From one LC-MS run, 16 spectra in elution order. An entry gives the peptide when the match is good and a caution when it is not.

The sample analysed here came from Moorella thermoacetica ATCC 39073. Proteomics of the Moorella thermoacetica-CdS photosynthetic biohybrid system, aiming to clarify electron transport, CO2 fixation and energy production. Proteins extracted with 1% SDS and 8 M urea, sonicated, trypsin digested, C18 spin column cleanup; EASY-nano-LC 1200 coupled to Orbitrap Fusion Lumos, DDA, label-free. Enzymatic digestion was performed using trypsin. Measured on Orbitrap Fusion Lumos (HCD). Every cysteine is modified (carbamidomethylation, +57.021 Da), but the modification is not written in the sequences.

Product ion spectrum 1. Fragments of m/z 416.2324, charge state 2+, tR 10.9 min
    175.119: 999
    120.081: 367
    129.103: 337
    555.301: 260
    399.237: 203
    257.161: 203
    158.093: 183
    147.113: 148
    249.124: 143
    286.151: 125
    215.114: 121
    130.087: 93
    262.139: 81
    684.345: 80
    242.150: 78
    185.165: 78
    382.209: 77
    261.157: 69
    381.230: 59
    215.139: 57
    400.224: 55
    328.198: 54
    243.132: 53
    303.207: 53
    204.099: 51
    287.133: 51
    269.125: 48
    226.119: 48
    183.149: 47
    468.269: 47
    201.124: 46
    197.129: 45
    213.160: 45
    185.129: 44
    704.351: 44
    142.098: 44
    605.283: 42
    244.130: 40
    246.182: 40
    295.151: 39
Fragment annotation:
- y1 +K, 147.113
- y2 +N, 261.157
- y1-18, 129.103
- y1-17, 130.087
- y2-17, 244.130
First choice: KVDLDNK 90%
Theoretical neutral mass: 830.4498 Da; Precursor error: +0.6 ppm; Stretches of unproven order: K1-D5

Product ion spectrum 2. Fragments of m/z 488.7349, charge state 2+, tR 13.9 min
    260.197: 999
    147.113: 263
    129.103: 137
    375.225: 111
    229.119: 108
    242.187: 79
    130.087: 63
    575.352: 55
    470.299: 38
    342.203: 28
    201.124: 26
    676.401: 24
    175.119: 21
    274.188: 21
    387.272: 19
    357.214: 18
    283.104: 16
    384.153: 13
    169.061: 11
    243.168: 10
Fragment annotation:
- y1 +R, 175.119
- b2 +VT, 201.124
First choice: VTEDVEER 90%
Theoretical neutral mass: 975.4509 Da; Precursor error: +4.4 ppm; Stretches of unproven order: V1-T2, E3-E7

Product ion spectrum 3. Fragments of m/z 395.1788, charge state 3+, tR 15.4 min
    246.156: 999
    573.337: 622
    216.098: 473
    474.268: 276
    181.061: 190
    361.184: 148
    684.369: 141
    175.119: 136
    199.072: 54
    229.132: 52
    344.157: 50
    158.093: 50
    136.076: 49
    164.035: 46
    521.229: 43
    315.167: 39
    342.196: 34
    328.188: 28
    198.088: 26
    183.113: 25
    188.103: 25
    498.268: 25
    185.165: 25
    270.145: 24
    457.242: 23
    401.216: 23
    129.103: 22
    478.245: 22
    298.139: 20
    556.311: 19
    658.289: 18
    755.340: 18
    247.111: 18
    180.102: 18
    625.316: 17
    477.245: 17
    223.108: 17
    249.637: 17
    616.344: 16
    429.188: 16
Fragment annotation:
- y1 +R, 175.119
- y3 +CW, 521.229
- y4 +H, 658.289
- y5 +P, 755.340
- b3 +HQY, 429.188
- y1-17, 158.093
- immonium Y, 136.076
First choice: HQYPHCWR 90%
Theoretical neutral mass: 1182.5141 Da; Precursor error: +0.4 ppm; Stretches of unproven order: H1-Y3, C6-W7

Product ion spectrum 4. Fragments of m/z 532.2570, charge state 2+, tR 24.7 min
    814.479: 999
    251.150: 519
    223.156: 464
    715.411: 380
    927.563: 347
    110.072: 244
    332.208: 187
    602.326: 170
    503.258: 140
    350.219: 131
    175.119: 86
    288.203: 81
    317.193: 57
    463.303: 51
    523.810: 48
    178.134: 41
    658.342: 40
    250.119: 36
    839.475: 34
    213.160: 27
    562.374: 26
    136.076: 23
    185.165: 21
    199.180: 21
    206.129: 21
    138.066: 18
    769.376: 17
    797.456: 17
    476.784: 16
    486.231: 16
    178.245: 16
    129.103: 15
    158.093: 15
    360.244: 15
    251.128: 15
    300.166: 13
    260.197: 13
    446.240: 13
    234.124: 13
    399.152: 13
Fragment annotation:
- y2 +LK, 260.197
- y6, 658.342
- y1-18, 129.103
- y7-17, 769.376
- a2, 250.119
- immonium Y, 136.076
First choice: NYQPDADLK 90%
Theoretical neutral mass: 1062.4982 Da; Precursor error: +1.2 ppm; Stretches of unproven order: N1-Q3, P4-D7, L8-K9
Likely co-fragmented peptide: HLVLVGEAAR (2+, m/z 532.81): y1 175.119, b2 251.150, y3 317.193, b3 350.219, b4 463.303, y5 503.258, b5 562.374, y6 602.326, y7 715.411, y8 814.479, y9 927.563

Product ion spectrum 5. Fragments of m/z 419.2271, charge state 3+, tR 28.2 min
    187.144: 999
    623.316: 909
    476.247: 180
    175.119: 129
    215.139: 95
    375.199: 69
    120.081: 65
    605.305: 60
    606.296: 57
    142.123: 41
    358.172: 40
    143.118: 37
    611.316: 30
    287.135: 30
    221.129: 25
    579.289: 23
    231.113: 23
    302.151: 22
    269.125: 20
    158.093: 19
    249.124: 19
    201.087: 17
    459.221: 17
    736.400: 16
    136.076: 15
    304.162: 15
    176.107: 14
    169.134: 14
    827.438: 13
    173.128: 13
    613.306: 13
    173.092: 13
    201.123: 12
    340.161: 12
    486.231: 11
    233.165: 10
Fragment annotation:
- y1 +R, 175.119
- y5, 613.306
- y7 +TI, 827.438
- y1-17, 158.093
- a2, 201.123
First choice: VETVTIDVHSR 90%
Theoretical neutral mass: 1254.6568 Da; Precursor error: +2.1 ppm; Stretches of unproven order: V1-V4, T5-I6, D7-S10

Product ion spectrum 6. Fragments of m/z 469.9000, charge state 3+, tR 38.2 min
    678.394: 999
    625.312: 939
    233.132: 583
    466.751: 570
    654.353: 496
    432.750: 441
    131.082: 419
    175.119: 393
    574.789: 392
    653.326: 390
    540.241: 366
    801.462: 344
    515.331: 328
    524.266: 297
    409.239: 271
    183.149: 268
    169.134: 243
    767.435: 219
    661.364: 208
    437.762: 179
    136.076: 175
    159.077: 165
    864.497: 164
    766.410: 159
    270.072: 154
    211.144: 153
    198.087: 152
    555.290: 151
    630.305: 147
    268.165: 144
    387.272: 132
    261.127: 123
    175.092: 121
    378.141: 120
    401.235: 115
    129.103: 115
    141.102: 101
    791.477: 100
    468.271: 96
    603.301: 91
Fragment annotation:
- y1 +R, 175.119
- y5, 661.364
- y6^2 +R, 409.239
- y7^2 +D, 466.751
- y8^2 +D, 524.266
- y9^2 +T, 574.789
- y10^2 +T, 625.312
- b2 +SA, 159.077
- a2, 131.082
First choice: SATTDDRPEFLR 99%
Theoretical neutral mass: 1406.6790 Da; Precursor error: -0.6 ppm; Stretches of unproven order: S1-A2, P8-L11
Likely co-fragmented peptide: M(ox)IYQVLR (2+, m/z 469.76): b2 261.127, y3 387.272, y4 515.331, y5 678.394, y6 791.477

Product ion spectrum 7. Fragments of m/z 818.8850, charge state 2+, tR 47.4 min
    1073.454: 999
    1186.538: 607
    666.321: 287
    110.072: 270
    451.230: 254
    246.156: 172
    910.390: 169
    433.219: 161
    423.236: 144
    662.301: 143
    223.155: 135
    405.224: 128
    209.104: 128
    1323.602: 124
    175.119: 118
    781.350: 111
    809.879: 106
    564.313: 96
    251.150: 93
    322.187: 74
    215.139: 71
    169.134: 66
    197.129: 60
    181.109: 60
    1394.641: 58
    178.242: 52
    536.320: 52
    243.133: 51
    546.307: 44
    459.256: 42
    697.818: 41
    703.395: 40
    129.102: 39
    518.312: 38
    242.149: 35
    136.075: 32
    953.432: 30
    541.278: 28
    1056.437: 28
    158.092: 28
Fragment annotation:
- y1 +R, 175.119
- y2 +A, 246.156
- y5 +YQE, 666.321
- y6 +D, 781.350
- y7 +E, 910.390
- y8 +Y, 1073.454
- y9 +I, 1186.538
- y10 +H, 1323.602
- y10^2, 662.301
- y11 +A, 1394.641
- y11^2, 697.818
- b2 +EL, 243.133
- b4 +AH, 451.230
- b5 +I, 564.313
- y1-17, 158.092
- b4-18, 433.219
- b5-18, 546.307
- b8-18, 953.432
- a2, 215.139
- a4, 423.236
- a5, 536.320
- p-18^2, 809.879
- int. AH-28, 181.109
- int. AH, 209.104
- int. HI-28, 223.155
- int. HI, 251.150
- int. LAH, 322.187
- immonium H, 110.072
- immonium Y, 136.075
First choice: ELAHIYEDYQEAR 99%
Theoretical neutral mass: 1635.7529 Da; Precursor error: +1.6 ppm; Stretches of unproven order: E1-L2, Y9-E11

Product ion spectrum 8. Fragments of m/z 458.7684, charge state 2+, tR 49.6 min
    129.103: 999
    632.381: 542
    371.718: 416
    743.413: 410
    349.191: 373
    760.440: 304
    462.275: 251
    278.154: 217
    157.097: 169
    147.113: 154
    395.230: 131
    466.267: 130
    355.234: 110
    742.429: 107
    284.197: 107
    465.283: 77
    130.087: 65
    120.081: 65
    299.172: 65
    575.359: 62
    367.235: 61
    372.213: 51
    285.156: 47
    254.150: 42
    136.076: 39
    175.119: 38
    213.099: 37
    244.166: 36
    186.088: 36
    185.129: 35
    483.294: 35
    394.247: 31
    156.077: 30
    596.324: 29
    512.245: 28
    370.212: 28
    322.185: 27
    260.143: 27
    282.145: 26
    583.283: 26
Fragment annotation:
- y1 +K, 147.113
- y2 +M, 278.154
- y3 +A, 349.191
- y4 +L, 462.275
- y5 +I, 575.359
- y6 +G, 632.381
- y7 +Q, 760.440
- b2 +GV, 157.097
- b3 +Q, 285.156
- y1-17, 130.087
- y2-18, 260.143
- y7-17, 743.413
- y7-17^2, 372.213
- a2, 129.103
- int. LA, 185.129
- int. QG, 186.088
- int. GIL, 284.197
- int. QGI, 299.172
- int. GILA, 355.234
First choice: GVQGILAMK 99%
Theoretical neutral mass: 915.5212 Da; Precursor error: +1.2 ppm; Stretches of unproven order: G1-V2

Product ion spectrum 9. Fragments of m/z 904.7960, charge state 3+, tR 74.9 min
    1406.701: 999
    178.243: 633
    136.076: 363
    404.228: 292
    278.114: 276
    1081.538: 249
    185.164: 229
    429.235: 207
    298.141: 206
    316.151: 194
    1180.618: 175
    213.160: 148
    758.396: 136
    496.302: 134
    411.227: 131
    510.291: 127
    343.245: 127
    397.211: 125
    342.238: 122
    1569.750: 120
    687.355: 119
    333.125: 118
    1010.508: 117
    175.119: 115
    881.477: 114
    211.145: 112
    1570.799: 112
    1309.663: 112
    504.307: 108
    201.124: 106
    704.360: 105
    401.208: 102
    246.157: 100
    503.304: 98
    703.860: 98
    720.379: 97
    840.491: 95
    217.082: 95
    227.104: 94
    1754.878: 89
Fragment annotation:
- y1 +R, 175.119
- y2 +A, 246.157
- y4 +HI, 496.302
- y8, 1010.508
- y9 +A, 1081.538
- y10 +V, 1180.618
- y11 +E, 1309.663
- y12 +P, 1406.701
- y12^2, 703.860
- y13 +Y, 1569.750
- y16 +GGA, 1754.878
- b2 +LV, 213.160
- b4 +DT, 429.235
- b4-18, 411.227
- b5-18, 510.291
- a2, 185.164
- int. TV, 201.124
- int. DT, 217.082
- int. PE, 227.104
- int. VDT-18, 298.141
- int. VDT, 316.151
- int. M(ox)GGA, 333.125
- int. PEVA, 397.211
- immonium Y, 136.076
- y12^2 iso1, 704.360
First choice: LVDTVVAIM(ox)GGAYPEVAEQQEHIAR 99%
Theoretical neutral mass: 2711.3589 Da; Precursor error: +2.7 ppm; Stretches of unproven order: L1-V2, D3-T4, V5-M9, G10-A12, E18-E21, H22-I23

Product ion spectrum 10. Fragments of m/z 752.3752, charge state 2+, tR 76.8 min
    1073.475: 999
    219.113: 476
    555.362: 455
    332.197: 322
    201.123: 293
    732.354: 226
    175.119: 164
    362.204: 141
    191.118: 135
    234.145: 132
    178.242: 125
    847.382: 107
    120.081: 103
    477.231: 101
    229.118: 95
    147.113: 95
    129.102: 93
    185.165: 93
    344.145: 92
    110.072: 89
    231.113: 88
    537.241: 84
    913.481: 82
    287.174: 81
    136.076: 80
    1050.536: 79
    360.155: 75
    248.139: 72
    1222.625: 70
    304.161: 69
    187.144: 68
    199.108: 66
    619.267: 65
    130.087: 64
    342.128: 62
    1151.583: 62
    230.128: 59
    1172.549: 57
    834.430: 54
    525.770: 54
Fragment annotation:
- y1 +R, 175.119
- y2 +E, 304.161
- y5 +GEE, 619.267
- y6 +I, 732.354
- y7 +D, 847.382
- y9 +PE, 1073.475
- y9^2, 537.241
- y10 +V, 1172.549
- b2 +FA, 219.113
- b3 +L, 332.197
- a2, 191.118
- int. DI-28, 201.123
- int. DI, 229.118
- int. PED, 342.128
- immonium F, 120.081
First choice: FALVPEDIGEEER 90%
Theoretical neutral mass: 1502.7253 Da; Precursor error: +7.0 ppm; Stretches of unproven order: F1-A2, P5-E6, G9-E11
Likely co-fragmented peptide: QFTLVDTGGIATHQDDPLVAR (3+, m/z 752.05): y5 555.362, y8 913.481, y9 1050.536, y10 1151.583, y11 1222.625

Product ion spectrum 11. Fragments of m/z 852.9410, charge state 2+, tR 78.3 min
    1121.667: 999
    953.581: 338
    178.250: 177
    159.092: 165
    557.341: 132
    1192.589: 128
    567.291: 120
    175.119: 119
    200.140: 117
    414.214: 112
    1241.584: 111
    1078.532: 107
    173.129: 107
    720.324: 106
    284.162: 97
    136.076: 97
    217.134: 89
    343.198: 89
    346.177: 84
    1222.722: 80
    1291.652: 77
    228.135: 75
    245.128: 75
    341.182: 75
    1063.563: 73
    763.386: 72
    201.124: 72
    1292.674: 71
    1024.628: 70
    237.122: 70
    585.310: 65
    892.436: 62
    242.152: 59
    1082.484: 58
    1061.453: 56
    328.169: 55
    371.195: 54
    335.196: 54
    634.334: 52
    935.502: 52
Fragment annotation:
- y1 +R, 175.119
- b2 +LQ, 242.152
- b3 +E, 371.195
- a3, 343.198
First choice: LQEVM(ox)DAADTITILR 50%; else another sequence or form 50%

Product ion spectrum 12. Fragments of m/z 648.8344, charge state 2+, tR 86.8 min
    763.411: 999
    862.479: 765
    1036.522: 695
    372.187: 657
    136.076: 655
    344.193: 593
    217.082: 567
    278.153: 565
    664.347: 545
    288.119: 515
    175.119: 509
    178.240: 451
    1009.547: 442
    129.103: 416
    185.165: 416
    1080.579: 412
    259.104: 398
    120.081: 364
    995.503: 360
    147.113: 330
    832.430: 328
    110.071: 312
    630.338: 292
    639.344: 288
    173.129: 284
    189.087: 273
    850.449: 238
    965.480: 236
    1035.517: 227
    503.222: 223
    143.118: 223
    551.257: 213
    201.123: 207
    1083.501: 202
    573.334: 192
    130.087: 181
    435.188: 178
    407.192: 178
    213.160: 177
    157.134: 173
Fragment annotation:
- y1 +R, 175.119
- y4 +NFD, 551.257
- y5 +L, 664.347
- y6 +V, 763.411
- y7 +V, 862.479
- y8 +F, 1009.547
- y9 +A, 1080.579
- b2 +SE, 217.082
- b3 +A, 288.119
- b4 +F, 435.188
- a2, 189.087
- a4, 407.192
- immonium F, 120.081
First choice: SEAFVVLNFDR 99%
Theoretical neutral mass: 1295.6510 Da; Precursor error: +2.5 ppm; Stretches of unproven order: S1-E2, N8-D10

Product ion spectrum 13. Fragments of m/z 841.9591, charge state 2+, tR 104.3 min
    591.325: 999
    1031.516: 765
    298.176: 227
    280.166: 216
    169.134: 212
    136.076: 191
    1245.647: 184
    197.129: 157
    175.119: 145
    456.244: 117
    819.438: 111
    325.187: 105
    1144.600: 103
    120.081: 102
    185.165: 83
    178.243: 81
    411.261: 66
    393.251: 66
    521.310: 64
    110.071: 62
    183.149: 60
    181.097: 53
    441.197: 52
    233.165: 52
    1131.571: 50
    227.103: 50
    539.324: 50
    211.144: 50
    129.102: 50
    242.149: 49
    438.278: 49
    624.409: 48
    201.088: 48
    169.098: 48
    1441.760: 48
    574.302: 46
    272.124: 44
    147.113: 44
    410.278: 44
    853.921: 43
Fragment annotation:
- y1 +R, 175.119
- y5, 591.325
- y7 +LD, 819.438
- y9 +PD, 1031.516
- y10 +L, 1144.600
- y11 +T, 1245.647
- y13 +PV, 1441.760
- b3 +AGL, 242.149
- b6 +PVT, 539.324
- y5-17, 574.302
- b6-18, 521.310
- int. PA, 169.098
- int. PV-28, 169.134
- int. LP-28, 183.149
- int. PV, 197.129
- int. LP, 211.144
- int. PVT-18, 280.166
- int. PVT, 298.176
- int. LPVT, 411.261
- int. PDLD, 441.197
- immonium F, 120.081
First choice: AGLPVTLPDLDPATFR 90%
Theoretical neutral mass: 1681.9039 Da; Precursor error: -0.2 ppm; Stretches of unproven order: A1-L3, P4-V5, P8-D9, L10-D11, P12-F15

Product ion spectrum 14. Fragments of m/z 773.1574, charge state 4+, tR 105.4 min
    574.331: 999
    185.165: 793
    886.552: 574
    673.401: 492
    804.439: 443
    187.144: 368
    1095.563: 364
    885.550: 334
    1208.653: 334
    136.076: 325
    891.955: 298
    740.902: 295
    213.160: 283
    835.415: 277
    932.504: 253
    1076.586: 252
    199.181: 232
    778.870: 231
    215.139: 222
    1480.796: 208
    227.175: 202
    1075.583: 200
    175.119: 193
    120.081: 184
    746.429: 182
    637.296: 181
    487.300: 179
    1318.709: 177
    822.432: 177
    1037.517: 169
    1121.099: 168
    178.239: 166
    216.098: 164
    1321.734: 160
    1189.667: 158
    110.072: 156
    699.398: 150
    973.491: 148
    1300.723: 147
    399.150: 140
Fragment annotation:
- y1 +R, 175.119
- y4 +LQA, 487.300
- y5 +S, 574.331
- y6 +V, 673.401
- y7 +M, 804.439
- y8 +Q, 932.504
- y9 +Y, 1095.563
- y10 +L, 1208.653
- y11 +L, 1321.734
- y19^2, 1121.099
- b2 +VL, 213.160
- a2, 185.165
- int. LL-28, 199.181
- int. LL, 227.175
- int. PAEHTT, 637.296
- immonium H, 110.072
- immonium Y, 136.076
First choice: VLPAEHTTPESLDLQHLLYQMVSLQAR 90%
Theoretical neutral mass: 3088.6016 Da; Precursor error: -0.3 ppm; Stretches of unproven order: V1-L2, P3-T8, P9-H16, L24-A26

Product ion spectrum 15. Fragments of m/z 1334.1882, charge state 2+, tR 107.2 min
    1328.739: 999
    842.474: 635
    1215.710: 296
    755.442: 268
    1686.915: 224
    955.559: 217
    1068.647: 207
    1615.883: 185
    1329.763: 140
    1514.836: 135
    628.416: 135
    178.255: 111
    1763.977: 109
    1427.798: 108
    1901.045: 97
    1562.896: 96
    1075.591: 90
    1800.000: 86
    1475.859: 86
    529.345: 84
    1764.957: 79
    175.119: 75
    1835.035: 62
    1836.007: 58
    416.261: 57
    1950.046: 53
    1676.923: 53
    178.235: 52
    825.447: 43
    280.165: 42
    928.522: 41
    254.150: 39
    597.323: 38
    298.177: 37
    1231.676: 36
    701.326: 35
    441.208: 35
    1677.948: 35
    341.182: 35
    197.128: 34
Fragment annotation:
- y1 +R, 175.119
- y3 +QL, 416.261
- y4 +L, 529.345
- y6 +PE, 755.442
- y7 +S, 842.474
- y8 +I, 955.559
- y9 +L, 1068.647
- y10 +F, 1215.710
- y12 +FI, 1475.859
- y13 +S, 1562.896
- y14 +N, 1676.923
- y15 +S, 1763.977
- y16 +A, 1835.035
- y17 +D, 1950.046
- y7-17, 825.447
- b5-18, 441.208
- int. ISP-18, 280.165
- int. ISP, 298.177
First choice: VGSNTSATDASNSFIFLISPELQLR 99%
Theoretical neutral mass: 2666.3552 Da; Precursor error: +2.5 ppm; Stretches of unproven order: V1-T8, F14-I15, P20-E21, Q23-L24

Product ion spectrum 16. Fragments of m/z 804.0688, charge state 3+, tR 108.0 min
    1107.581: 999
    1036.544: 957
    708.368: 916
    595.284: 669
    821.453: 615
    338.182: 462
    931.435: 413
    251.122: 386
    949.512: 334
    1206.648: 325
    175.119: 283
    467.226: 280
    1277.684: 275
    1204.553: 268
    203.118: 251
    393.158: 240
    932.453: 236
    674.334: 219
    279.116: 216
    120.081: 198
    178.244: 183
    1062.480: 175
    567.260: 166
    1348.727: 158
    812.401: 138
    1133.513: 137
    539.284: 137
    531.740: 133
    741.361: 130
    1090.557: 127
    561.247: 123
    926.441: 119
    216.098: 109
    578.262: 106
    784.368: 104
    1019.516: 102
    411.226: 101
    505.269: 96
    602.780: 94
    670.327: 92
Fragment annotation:
- y1 +R, 175.119
- y2 +Y, 338.182
- y3 +E, 467.226
- y4 +Q, 595.284
- y5 +L, 708.368
- y6 +L, 821.453
- y6^2, 411.226
- y7 +Q, 949.512
- y8 +S, 1036.544
- y9 +A, 1107.581
- y10 +V, 1206.648
- y11 +A, 1277.684
- y12 +A, 1348.727
- b2 +FM, 279.116
- b3 +N, 393.158
- b5 +PA, 561.247
- b6 +L, 674.334
- b8 +EQ, 931.435
- b9 +M, 1062.480
- b10 +A, 1133.513
- b11 +A, 1204.553
- y4-17, 578.262
- y8-17, 1019.516
- y9-17, 1090.557
- a2, 251.122
- int. SQ, 216.098
- int. PALEQ, 539.284
- int. PALEQM, 670.327
- immonium F, 120.081
First choice: FMNPALEQMAAVASQLLQEYR 99%
Theoretical neutral mass: 2409.1821 Da; Precursor error: +1.0 ppm; Stretches of unproven order: F1-M2, P4-A5, E7-Q8